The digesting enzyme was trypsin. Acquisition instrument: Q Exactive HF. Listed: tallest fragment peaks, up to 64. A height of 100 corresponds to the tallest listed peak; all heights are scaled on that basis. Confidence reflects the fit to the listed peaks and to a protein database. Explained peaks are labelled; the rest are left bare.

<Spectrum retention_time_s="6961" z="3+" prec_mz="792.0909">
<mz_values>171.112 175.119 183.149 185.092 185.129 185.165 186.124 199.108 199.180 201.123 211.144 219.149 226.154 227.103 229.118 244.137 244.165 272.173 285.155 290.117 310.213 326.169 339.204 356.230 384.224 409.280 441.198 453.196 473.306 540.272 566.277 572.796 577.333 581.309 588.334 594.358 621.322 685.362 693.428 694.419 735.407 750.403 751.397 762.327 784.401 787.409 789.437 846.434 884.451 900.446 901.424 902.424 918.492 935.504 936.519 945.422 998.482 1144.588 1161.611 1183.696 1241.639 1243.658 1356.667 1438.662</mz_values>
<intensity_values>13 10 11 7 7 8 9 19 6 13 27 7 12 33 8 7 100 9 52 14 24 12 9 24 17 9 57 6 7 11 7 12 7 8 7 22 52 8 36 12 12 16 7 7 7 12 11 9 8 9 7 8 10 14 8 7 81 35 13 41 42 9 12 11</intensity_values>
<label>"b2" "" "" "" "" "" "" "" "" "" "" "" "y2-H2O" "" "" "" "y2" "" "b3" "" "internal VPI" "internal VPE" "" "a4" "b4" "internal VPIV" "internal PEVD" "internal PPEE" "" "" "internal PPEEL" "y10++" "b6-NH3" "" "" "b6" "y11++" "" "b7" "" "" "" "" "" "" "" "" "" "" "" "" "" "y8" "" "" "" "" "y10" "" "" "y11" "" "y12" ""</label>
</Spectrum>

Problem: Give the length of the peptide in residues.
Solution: 22 amino acid residues.

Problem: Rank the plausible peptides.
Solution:
1. VANVPIVPEVDPPEELFAVDPK (prob. 0.99)

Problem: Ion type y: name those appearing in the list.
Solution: y2, y8, y10, y11 and y12.